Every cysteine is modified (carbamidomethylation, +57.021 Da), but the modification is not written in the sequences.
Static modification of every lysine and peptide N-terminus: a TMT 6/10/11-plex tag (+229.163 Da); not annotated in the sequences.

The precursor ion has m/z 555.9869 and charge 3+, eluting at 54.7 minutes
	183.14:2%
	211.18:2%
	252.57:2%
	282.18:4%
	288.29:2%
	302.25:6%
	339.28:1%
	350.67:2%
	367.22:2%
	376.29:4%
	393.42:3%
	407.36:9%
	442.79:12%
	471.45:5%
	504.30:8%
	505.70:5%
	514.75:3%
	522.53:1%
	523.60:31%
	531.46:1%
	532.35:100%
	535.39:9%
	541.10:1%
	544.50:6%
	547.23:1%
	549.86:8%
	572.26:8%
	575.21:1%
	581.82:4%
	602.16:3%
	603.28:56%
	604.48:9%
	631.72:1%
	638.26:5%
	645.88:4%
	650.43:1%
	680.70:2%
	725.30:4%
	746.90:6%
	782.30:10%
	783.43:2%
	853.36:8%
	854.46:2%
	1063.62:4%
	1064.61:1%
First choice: HHVPIAGSDFK [confident, 99%]
Molecular formula: C71[13C]8H122N18[15N]2O19; Protein: inositol-3-phosphate synthase (PAPYR_1227, A0ABQ8USF5); Protein positions: 294-304; Taxon: Paratrimastix pyriformis; Neutral mass: 1664.939 Da; Order not shown by the fragments: none
Interpreted peaks: y(1) 376.29, y(3) 638.26, y(4) 725.30, y(5) 782.30, y(6) 853.36, y(8) 1063.62, y(8)²⁺ 532.35, y(9)²⁺ 581.82, b(1) 367.22, b(2) 504.30, b(2)²⁺ 252.57, b(3) 603.28, b(3)²⁺ 302.25, b(4)²⁺ 350.67, b(5)²⁺ 407.36, b(6)²⁺ 442.79, b(7)²⁺ 471.45, b(8)²⁺ 514.75, b(9)²⁺ 572.26, b(10)²⁺ 645.88, b(8)-H2O²⁺ 505.70, y(5) isotope 783.43, y(6) isotope 854.46, y(8) isotope 1064.61

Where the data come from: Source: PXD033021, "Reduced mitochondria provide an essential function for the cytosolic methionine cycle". Source species: Paratrimastix pyriformis. Recorded for this sample: material: cells; tmt channels: differential centrifugation subcellular fractions (LOPIT). The peptides come from proteins digested with trypsin. MS2 spectra: CID, acquired on Orbitrap Fusion. Fragment tolerance: 0.5 m/z.